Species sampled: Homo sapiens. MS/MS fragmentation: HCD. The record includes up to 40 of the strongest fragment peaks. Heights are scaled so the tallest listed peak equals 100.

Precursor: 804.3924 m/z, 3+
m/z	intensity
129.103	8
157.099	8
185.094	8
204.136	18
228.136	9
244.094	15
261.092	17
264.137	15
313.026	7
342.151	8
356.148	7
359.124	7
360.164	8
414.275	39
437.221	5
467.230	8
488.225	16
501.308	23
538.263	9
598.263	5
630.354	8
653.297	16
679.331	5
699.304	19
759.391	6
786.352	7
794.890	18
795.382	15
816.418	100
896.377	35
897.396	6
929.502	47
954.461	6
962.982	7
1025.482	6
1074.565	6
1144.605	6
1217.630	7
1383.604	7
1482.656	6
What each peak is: 204.136 is y(2) +GK; 414.275 is y(4) +PL; 501.308 is y(5) +S; 630.354 is y(6) +E; 759.391 is y(7) +E; 816.418 is y(8) +G; 929.502 is y(9) +L; 261.092 is b(2) +EM; 360.164 is b(3) +V; 488.225 is b(4) +Q; 786.352 is b(8); 1025.482 is b(11) +PAA; 1383.604 is b(14) +DQD; 1482.656 is b(15) +V; 129.103 is y(1)-H2O; 342.151 is b(3)-H2O; 157.099 is PS-CO internal; 185.094 is PS internal; 228.136 is VQ internal; 244.094 is DQ internal; 359.124 is DQD internal; 467.230 is PSGGPA internal
Match: EMVQPSGGPAADQDVLGEESPLGK, very strong
PTMs: none; Precursor error: +9.6 ppm; Explained intensity: 66%; Source protein: NF-kappa-B essential modulator (IKBKG, Q9Y6K9); Location: 12-35; Residues whose order the peaks leave open: E1-M2, P5-G8, P9-A11, D12-D14, P21-L22, G23-K24